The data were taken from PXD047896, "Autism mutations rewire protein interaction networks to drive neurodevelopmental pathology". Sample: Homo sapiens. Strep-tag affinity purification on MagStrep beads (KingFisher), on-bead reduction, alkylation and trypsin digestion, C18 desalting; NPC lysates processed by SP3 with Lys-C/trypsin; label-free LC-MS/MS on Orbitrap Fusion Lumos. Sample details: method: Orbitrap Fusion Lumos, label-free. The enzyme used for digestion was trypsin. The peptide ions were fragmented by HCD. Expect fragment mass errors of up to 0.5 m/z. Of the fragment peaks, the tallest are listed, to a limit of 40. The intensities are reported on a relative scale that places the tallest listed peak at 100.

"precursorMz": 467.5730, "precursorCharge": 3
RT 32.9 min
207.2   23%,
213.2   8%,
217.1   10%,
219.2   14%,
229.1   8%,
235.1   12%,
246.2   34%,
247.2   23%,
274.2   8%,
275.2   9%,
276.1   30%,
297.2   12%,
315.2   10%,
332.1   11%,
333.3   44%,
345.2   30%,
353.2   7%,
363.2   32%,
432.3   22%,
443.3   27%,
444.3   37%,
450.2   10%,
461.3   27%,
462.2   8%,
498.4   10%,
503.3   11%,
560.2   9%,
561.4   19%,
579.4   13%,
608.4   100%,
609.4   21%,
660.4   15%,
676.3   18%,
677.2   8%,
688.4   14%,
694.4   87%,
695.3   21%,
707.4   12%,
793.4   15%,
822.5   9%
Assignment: KSFSEDVFQSVK
ID confidence: 99%
Lower-ranked matches: none in contention
PTMs: none
Molecular formula: C63H97N15O21
Calculated mass: 1399.6983 Da
Error: -0.8 ppm
Backbone bonds with an ion: 8 of 11
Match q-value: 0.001
Protein's organism: Homo sapiens
Observed mass: 1399.697 Da
Order not shown by the fragments: K1-F3, V11-K12
Labelled peaks: 246.2 = y2, 333.3 = y3, 461.3 = y4, 608.4 = y5, 707.4 = y6, 822.5 = y7, 363.2 = b3, 450.2 = b4, 579.4 = b5, 694.4 = b6, 793.4 = b7, 229.1 = y2-NH3, 315.2 = y3-H2O, 443.3 = y4-H2O, 444.3 = y4-NH3, 432.3 = b4-H2O, 561.4 = b5-H2O, 676.3 = b6-H2O, 345.2 = b3-H2O or y6-H2O²⁺, 462.2 = y4 iso1, 609.4 = y5 iso1, 677.2 = b6-H2O iso1, 695.3 = b6 iso1